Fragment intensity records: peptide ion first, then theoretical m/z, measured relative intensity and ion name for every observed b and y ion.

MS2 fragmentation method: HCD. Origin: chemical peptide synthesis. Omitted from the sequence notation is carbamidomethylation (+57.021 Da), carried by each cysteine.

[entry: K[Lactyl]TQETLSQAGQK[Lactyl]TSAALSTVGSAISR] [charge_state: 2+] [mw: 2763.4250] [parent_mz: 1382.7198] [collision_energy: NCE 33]
mass	Intensity (%)	ion
175.119	20.54	y1
262.151	36.50	y2
302.171	27.78	b2
375.235	18.91	y3
430.230	31.49	b3
446.272	14.22	y4
533.304	15.01	y5
559.272	21.04	b4
590.326	100.00	y6
660.320	14.54	b5
689.394	33.37	y7
773.391	14.98	b13^2
773.404	14.98	b6
790.442	40.77	y8
860.436	8.62	b7
877.474	88.62	y9
988.495	9.11	b8
990.558	56.64	y10
1059.532	13.85	b9
1061.595	60.84	y11
1132.632	40.11	y12
1219.664	61.77	y13
1320.712	83.84	y14
1520.828	48.02	y15
1648.886	16.09	y16
1705.908	81.25	y17
1776.945	48.93	y18
1905.004	13.11	y19
1992.036	33.57	y20
END

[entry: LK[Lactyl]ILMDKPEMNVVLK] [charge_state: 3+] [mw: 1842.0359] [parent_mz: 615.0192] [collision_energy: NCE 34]
mass	Intensity (%)	ion
147.113	40.87	y1
260.197	29.57	y2
314.207	100.00	b2
359.265	14.84	y3
427.292	36.16	b3
465.260	6.44	y8^2
529.307	13.28	y9^2
572.377	4.21	y5
586.821	6.81	y10^2
652.341	13.16	y11^2
703.417	5.25	y6
708.883	24.77	y12^2
765.425	20.70	y13^2
832.460	6.18	y7
865.483	17.75	y14^2
929.512	90.72	y8
1057.607	4.85	y9
1172.634	14.92	y10
1303.675	15.66	y11
END

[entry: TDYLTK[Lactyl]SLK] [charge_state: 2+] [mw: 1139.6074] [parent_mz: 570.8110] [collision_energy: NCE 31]
mass	Intensity (%)	ion
147.113	46.56	y1
217.082	82.37	b2
260.197	8.42	y2
324.700	1.59	y5^2
347.229	29.42	y3
380.145	36.82	b3
381.242	3.30	y6^2
462.774	5.50	y7^2
493.229	6.95	b4
547.345	14.37	y4
594.277	1.88	b5
648.393	100.00	y5
761.477	58.84	y6
881.425	0.98	b7
924.540	71.48	y7
994.509	0.56	b8
1039.567	14.17	y8
END

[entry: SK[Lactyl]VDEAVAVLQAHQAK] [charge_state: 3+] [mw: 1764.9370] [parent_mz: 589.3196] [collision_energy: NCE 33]
mass	Intensity (%)	ion
147.113	26.17	y1
218.150	9.22	y2
288.155	92.82	b2
316.150	3.25	b5^2
341.685	1.74	y6^2
346.208	15.31	y3
387.224	19.53	b3
398.227	13.49	y7^2
401.203	6.42	b7^2
436.722	7.05	b8^2
447.761	6.93	y8^2
483.267	39.79	y4
486.256	5.67	b9^2
502.251	5.73	b4
532.814	9.72	y10^2
554.305	46.51	y5
568.333	6.40	y11^2
631.293	8.77	b5
632.854	2.54	y12^2
682.363	50.88	y6
690.367	8.59	y13^2
702.330	29.25	b6
739.902	11.28	y14^2
795.447	94.53	y7
801.399	14.43	b7
872.436	14.25	b8
894.516	52.20	y8
965.553	100.00	y9
971.504	2.86	b9
1064.621	24.37	y10
1135.658	9.12	y11
1264.701	3.41	y12
1379.728	1.78	y13
END

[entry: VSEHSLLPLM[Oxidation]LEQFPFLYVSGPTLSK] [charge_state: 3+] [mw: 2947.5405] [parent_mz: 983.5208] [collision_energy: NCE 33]
mass	Intensity (%)	ion
147.113	55.32	y1
234.145	21.00	y2
347.229	29.37	y3
562.294	20.09	b10^2
653.325	34.52	b6
689.383	34.11	y7
766.409	100.00	b7
788.451	32.20	y8
1064.599	29.25	y10
1308.720	47.09	y12
END